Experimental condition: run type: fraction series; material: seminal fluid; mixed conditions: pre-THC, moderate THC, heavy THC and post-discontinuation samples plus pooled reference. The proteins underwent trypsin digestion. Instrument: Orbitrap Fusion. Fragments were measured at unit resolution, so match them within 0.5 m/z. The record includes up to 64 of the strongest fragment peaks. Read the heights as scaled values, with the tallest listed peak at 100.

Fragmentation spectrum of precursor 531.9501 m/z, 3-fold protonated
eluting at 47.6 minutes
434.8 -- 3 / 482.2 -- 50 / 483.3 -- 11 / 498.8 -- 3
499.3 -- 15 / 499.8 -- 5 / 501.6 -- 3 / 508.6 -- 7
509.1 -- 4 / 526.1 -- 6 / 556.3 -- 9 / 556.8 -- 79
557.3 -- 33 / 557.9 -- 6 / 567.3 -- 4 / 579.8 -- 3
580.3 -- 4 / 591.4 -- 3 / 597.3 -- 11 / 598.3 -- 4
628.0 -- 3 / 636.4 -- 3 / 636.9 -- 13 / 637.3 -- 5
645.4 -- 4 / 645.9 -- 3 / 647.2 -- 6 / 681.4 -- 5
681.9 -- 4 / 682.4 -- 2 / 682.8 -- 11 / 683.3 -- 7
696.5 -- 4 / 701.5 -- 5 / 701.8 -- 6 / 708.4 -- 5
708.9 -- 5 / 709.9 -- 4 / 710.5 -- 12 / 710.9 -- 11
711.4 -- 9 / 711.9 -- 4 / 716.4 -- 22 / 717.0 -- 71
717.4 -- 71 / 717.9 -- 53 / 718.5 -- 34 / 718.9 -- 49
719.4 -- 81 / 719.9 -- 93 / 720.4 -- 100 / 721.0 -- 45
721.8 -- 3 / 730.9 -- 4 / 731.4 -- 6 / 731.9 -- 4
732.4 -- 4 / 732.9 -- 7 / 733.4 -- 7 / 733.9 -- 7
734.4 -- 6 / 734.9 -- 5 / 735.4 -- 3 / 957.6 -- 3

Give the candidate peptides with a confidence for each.
[+304.2071]-MK[+304.2071]EDC[+57.0215]FR
Confidence in the match: confident, 99%

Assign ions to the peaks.
482.2 is y3; 483.3 is y3 M+1; 499.3 is b3++; 556.8 is b4++; 597.3 is y4; 598.3 is y4 M+1; 636.9 is b5++; 710.5 is b6++

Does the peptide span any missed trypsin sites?
Missed cleavages: 1; C-terminal to K2.

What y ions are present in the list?
y3 and y4.

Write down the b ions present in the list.
b3, b4, b5 and b6.

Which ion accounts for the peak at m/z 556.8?
You are looking at b4++ at m/z 556.8, which corresponds to the first 4 residues (MKED), charge 2+.